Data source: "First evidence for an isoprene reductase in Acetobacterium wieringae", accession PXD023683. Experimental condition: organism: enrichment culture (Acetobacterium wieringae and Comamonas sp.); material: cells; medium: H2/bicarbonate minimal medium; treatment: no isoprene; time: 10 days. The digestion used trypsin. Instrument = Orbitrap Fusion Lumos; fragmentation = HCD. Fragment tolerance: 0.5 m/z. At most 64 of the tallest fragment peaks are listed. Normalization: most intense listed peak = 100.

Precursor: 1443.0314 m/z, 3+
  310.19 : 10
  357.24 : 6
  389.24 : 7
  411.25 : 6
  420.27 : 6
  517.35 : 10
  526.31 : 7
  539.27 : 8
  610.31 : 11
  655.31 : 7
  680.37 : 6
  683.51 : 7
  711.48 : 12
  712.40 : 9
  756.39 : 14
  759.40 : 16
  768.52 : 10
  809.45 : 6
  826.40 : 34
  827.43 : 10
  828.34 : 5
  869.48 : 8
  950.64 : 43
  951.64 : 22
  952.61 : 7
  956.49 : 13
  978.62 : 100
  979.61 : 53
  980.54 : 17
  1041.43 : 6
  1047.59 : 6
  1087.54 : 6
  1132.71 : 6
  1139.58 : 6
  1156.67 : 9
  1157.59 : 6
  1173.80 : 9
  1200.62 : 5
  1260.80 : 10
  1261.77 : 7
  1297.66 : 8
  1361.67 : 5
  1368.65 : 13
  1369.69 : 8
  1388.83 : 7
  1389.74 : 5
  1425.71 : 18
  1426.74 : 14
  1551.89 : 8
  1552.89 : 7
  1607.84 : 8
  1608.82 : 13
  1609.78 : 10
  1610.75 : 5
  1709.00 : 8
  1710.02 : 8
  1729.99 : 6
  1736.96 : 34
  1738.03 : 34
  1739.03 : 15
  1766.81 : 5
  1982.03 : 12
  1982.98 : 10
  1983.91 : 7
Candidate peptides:
1) RVEVNLGPIPGQQYGQPGQQQAPQQNNQFQGNPYQQYQ, probable, 90%
Modifications: none; Formula: C188H280N58O61; Backbone bonds with an ion: 12 of 37; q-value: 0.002; Stretches of unproven order: R1-L6, P8-I9, P10-G11, P17-A22, P23-N32, P33-Q36, Y37-Q38
Peak labels: 978.62 b9; 979.61 b9 13C; 950.64 a9; 1736.96 b16; 1738.03 b16 13C; 826.40 y6; 1608.82 b15; 1982.03 y16; 711.48 b6; 1982.98 y16 13C; 827.43 y6 13C; 1260.80 b12; 310.19 y2; 768.52 b7; 1609.78 b15 13C; 1173.80 b22++; 1709.00 a16; 1551.89 b14; 1388.83 b13; 683.51 a6; 1552.89 b14 13C; 1261.77 b12 13C; 809.45 y6-NH3; 420.27 y3-H2O; 1047.59 a10; 357.24 a3; 1132.71 b11; 1389.74 b13 13C